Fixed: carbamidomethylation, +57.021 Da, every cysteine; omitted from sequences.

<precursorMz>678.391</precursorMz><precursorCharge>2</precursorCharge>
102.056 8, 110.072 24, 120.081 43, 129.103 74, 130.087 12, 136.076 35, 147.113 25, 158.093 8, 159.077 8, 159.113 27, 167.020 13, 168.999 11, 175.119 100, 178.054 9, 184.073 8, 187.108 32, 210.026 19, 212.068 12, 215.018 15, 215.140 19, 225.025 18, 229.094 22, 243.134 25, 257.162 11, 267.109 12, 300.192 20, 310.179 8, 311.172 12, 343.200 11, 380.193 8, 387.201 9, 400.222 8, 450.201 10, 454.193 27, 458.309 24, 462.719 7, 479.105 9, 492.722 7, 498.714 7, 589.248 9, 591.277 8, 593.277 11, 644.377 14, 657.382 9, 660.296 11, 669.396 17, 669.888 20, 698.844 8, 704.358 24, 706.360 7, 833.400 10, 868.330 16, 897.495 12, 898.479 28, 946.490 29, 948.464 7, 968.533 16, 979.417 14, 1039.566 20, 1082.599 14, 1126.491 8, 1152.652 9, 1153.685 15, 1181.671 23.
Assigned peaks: y1 +R (175.119), y4 +IAV (458.309), y6 +GE (644.377), b2 +SV (187.108), b3 +L (300.192), b9 (898.479), b11 +IA (1082.599), b12 +V (1181.671), y1-NH3 (158.093), y2-NH3 (257.162), y8-NH3 (897.495), y9-NH3 (968.533), y10-NH3 (1039.566), y11-NH3 (1152.652), a2 (159.113), p-H2O²⁺ (669.396), p-NH3²⁺ (669.888), immonium E (102.056)
Matches:
1) SVLAANRGEIAVR (confidence 0.99)
PTMs: none
Matched intensity: 36%
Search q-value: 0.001
Organism: Ectocarpus siliculosus
Observed mass: 1354.767 Da
Stretches of unproven order: S1-V2, A4-R7, G8-E9, I10-A11

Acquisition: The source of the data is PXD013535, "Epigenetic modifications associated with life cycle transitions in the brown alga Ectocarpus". Sampled organism(s): Ectocarpus siliculosus. Recorded for this sample: strain: Ec32; material: histones from isolated nuclei; extract: acid-extracted histones, SDS-PAGE gel band, protease digest. Protease: trypsin. MS/MS on Q Exactive HF-X, fragmentation by HCD.